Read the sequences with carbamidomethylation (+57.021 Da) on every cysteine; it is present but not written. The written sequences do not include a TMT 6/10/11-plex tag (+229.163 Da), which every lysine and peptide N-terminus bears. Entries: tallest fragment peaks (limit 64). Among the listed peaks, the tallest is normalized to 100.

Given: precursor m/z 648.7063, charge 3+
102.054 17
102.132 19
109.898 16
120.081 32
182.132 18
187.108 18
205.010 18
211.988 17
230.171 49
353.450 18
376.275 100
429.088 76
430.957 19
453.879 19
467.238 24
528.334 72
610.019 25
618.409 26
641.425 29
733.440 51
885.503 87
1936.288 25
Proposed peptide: ANILEDVNLDELK, probability 99%
Modified residues: only the fixed ones
Calculated monoisotopic mass: 1943.0981 Da
Precursor mass error: -0.5 ppm
Matched intensity: 53%
Protein's organism: Rattus norvegicus
Residues the ladder does not order: A1-I3, E5-D6, V7-L9, E11-L12
Peak labels:
376.275 → y1
618.409 → y3
733.440 → y4
528.334 → b3
641.425 → b4
885.503 → b6
230.171 → tag ion

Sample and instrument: Derived from Rattus norvegicus. Conditions of this sample: strain: INS-1E; material: cell lysate; medium: Krebs-Ringer bicarbonate HEPES buffer; multiplexed conditions: high glucose 16.7 mM and low glucose 2.5 mM at 5, 30 and 60 min. Proteolysis was carried out with trypsin. Mass spectrometer used: LTQ Orbitrap Elite.